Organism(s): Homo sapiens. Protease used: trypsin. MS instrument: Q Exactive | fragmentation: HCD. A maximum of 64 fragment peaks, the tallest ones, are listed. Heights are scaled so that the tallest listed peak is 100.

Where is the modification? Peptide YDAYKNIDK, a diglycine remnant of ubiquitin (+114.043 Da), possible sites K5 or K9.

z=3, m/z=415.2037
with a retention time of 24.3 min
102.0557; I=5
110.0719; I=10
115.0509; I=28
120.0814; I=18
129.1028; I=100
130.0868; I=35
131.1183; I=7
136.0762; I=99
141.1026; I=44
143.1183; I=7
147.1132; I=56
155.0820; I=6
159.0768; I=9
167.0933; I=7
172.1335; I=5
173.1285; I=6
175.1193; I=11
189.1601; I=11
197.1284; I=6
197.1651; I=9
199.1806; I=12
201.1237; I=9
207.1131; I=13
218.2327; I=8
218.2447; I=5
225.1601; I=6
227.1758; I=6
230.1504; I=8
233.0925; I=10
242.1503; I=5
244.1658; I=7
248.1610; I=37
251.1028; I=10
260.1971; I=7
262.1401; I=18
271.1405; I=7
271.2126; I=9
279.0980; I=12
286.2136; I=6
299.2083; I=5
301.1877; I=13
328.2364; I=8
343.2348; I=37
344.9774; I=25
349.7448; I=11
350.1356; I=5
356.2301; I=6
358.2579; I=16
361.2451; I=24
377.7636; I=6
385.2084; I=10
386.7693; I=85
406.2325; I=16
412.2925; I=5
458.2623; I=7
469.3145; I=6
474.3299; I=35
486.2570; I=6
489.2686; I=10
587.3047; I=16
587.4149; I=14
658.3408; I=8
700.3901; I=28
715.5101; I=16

K5 carries the modification: YDAYK(gg)NIDK. The modification must be on K5, not on K9, to fit y1 at 147.1132 and y2 at 262.1401.

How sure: 99%
Fragment matches:
129.1028	y1-H2O
130.0868	y1-NH3
136.0762	imm. Y
147.1132	y1
251.1028	a2
262.1401	y2
279.0980	b2
350.1356	b3
489.2686	y4